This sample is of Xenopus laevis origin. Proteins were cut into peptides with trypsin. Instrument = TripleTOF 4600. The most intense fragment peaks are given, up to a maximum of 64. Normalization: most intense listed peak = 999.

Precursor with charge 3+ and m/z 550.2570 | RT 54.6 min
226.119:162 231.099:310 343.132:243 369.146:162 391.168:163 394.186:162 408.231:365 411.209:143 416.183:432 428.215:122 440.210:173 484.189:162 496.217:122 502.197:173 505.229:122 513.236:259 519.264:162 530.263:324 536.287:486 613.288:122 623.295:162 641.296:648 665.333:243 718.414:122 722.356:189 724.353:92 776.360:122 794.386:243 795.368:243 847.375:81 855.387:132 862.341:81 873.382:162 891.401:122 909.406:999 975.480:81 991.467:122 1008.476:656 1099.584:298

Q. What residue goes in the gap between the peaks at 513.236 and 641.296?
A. The two peaks differ by 128.060; this matches glutamine (Q), residue mass 128.059.

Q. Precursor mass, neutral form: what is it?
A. The m/z less the proton mass (1.00728), all multiplied by 3, is 1647.749 Da.

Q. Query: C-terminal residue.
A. K = lysine.

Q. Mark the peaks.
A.
408.231	y3
536.287	y4
665.333	y5
794.386	y6
909.406	y7
1008.476	y8
231.099	b2
416.183	b4
513.236	b5
641.296	b6
855.387	b8
519.264	y4-NH3
776.360	y6-H2O
891.401	y7-H2O
722.356	b7-H2O
226.119	internal PQ

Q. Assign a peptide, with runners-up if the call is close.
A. TEQGPQVDEEQFNK
Probability correct: 99%
Alternative assignments: -

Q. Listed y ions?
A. y3, y4, y5, y6, y7 and y8.